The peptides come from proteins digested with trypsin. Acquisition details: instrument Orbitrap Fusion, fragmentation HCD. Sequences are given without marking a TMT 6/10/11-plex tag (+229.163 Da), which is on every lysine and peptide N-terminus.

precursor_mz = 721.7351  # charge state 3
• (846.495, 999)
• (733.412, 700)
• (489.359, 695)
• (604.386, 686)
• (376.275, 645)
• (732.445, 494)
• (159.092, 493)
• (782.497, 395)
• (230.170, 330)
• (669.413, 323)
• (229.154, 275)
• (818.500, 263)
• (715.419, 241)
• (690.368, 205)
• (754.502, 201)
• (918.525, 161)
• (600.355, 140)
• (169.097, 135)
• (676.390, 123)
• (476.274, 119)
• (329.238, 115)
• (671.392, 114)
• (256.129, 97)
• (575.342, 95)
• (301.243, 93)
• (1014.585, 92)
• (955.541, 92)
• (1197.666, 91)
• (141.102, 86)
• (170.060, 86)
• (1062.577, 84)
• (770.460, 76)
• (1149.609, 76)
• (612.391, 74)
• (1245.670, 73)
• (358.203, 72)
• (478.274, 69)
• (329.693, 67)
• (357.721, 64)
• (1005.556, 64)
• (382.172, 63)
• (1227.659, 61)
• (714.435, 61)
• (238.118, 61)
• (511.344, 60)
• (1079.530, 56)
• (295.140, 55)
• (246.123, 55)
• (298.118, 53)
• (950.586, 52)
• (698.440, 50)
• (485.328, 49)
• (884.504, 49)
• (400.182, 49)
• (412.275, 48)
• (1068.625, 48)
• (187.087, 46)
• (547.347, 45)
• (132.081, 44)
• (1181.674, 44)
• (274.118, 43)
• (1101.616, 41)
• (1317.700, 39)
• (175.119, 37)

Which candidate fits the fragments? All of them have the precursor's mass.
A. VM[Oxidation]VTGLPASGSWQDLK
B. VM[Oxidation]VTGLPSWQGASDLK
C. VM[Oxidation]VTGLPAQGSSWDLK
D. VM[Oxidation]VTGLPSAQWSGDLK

Candidate A, VM[Oxidation]VTGLPASGSWQDLK.

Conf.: 99%
Marked peaks: y1 = 376.275 | y2 = 489.359 | y3 = 604.386 | y4 = 732.445 | y5 = 918.525 | y6 = 1005.556 | y7 = 1062.577 | y8 = 1149.609 | y10 = 1317.700 | b1 = 329.238 | b2 = 476.274 | b3 = 575.342 | b4 = 676.390 | b5 = 733.412 | b6 = 846.495 | b8 = 1014.585 | b9 = 1101.616 | b11 = 1245.670 | y4-H2O = 714.435 | y4-NH3 = 715.419 | y4-H2O²⁺ = 357.721 | b2-CH4SO = 412.275 | b3-CH4SO = 511.344 | b4-CH4SO = 612.391 | b5-CH4SO = 669.413 | b6-CH4SO = 782.497 | b8-CH4SO = 950.586 | b11-CH4SO = 1181.674 | b11-H2O = 1227.659 | a1 = 301.243 | a3 = 547.347 | a6 = 818.500 | internal PA-CO = 141.102 | internal PA = 169.097 | internal PAS-H2O = 238.118 | internal SW-CO = 246.123 | internal PAS = 256.129 | internal SW = 274.118 | internal PASGS = 400.182 | imm. W = 159.092 | whole tag = 230.170